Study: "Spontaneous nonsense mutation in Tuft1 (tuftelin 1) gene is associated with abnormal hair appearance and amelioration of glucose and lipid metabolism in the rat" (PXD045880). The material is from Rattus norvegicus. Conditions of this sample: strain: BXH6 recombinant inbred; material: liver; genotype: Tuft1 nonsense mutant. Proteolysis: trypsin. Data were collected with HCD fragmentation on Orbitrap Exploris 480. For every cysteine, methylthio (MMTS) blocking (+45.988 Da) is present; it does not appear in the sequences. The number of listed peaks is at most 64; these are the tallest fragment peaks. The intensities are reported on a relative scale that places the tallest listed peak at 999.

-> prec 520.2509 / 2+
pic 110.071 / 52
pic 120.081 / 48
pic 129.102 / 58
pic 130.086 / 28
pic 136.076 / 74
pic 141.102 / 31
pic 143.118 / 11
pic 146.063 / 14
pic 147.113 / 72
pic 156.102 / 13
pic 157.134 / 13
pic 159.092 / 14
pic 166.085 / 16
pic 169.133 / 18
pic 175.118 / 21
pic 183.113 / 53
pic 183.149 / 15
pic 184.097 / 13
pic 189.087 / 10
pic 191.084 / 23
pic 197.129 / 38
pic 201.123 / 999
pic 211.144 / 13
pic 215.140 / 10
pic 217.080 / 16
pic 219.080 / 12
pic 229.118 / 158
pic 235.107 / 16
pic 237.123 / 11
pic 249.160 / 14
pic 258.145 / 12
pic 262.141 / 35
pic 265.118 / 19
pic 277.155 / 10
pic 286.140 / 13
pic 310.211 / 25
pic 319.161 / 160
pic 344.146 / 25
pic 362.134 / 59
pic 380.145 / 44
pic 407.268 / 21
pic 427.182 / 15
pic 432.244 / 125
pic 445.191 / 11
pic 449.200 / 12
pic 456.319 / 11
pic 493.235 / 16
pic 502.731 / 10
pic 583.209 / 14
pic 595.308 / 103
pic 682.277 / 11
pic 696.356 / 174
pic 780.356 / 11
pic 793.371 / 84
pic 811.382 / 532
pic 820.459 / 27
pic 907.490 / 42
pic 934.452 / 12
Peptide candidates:
1. DLDTYLGDK	confident
Monoisotopic mass: 1038.4870 Da
Precursor error: +0.3 ppm
Observed mass: 1038.487 Da
Residues the ladder does not order: D1-L2
Ion assignments:
147.113  y1
262.141  y2
319.161  y3
432.244  y4
595.308  y5
696.356  y6
811.382  y7
229.118  b2
344.146  b3
445.191  b4
129.102  y1-H2O
130.086  y1-NH3
793.371  y7-H2O
427.182  b4-H2O
201.123  a2
189.087  int. DT-CO
217.080  int. DT
237.123  int. TY-CO
249.160  int. YL-CO
265.118  int. TY
277.155  int. YL
286.140  int. LGD
362.134  int. DTY-H2O
380.145  int. DTY
449.200  int. YLGD
136.076  immonium Y